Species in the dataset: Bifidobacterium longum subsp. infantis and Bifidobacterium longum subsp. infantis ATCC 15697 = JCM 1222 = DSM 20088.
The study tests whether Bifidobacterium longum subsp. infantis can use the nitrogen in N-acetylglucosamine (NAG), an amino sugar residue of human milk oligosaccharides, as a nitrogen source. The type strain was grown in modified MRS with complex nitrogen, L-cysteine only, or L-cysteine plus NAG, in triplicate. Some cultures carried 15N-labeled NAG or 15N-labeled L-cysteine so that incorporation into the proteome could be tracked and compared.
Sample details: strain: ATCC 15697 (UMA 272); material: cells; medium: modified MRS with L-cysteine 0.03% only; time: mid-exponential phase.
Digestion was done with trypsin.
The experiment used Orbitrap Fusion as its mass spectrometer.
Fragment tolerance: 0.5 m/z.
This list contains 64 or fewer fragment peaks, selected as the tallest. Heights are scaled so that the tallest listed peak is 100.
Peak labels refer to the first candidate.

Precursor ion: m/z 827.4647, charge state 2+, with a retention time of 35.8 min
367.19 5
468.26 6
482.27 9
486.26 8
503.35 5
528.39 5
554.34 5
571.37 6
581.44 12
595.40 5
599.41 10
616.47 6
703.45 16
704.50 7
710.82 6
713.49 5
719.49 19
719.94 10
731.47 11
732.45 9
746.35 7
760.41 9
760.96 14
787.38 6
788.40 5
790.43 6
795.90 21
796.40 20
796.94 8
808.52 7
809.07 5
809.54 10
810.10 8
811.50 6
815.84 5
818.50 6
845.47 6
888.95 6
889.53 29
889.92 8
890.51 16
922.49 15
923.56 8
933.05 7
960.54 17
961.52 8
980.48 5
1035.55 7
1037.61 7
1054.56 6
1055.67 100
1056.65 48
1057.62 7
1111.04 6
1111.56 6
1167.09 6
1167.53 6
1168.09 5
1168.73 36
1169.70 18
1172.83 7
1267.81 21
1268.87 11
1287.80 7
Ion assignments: 367.19 -> y3, 468.26 -> b5-H2O, 482.27 -> y4, 486.26 -> b5, 528.39 -> y9++, 571.37 -> a6, 581.44 -> b6-H2O, 595.40 -> y5, 599.41 -> b6, 719.49 -> y13++, 732.45 -> y6, 809.54 -> b8, 818.50 -> precursor-H2O++, 845.47 -> y7, 922.49 -> b9, 923.56 -> b9 iso1, 1037.61 -> y9-H2O, 1055.67 -> y9, 1056.65 -> y9 iso1, 1168.73 -> y10, 1169.70 -> y10 iso1, 1172.83 -> b11, 1267.81 -> y11, 1268.87 -> y11 iso1, 1287.80 -> b12
First choice: TDGIVLPILHLN(+0.98)GYK
ID confidence: very high, 99%
Alternatives: none
Precursor mass error: +0.7 ppm
Explained intensity: 54%
Protein: Fructose-6-phosphate phosphoketolase (Blon_1722, B7GSW8)
Residues the ladder does not order: T1-D2, G3-I4, P7-I8, G13-K15